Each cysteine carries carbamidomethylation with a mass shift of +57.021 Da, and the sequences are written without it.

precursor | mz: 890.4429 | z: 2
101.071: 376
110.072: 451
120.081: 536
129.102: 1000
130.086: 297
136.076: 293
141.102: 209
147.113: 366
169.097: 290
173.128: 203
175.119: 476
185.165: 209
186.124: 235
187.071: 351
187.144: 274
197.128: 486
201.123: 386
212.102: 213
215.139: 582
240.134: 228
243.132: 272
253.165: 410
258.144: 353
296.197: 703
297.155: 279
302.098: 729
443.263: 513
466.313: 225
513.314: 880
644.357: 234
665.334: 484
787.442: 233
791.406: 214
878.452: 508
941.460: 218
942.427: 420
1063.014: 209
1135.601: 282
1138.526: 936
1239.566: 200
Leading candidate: LESNGGSGSLSFMPIAGR
Confidence in the match: 90%
Other possibilities: none close
Modifications: none
Formula: C75H122N22O26S
Mass error: +5.1 ppm
Explained intensity: 28%
Cleavages seen: 6 of 17
Source protein: Spindle poison sensitivity protein Scp3 (NCU05007, Q7RWD0)
Residues: 441-458
Species: Neurospora crassa
Identified fragments:
| m/z | ion |
|---|---|
| 120.081 | Imm-F |
| 175.119 | y1 |
| 215.139 | a2 |
| 240.134 | int GSL-H2O |
| 243.132 | b2 |
| 258.144 | int GSL |
| 513.314 | y5 |
| 644.357 | y6 |
| 878.452 | y8 |
| 1135.601 | y11 |

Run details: The material is from Neurospora crassa. The sample: strain: FGSC 2489; genotype: wild type; medium: Vogel's salts, pre-grown on 2% sucrose; treatment: glucomannodextrins; dose: 2 mM; time: 2 minute. Cleavage enzyme: trypsin. The measurements were made on Q Exactive.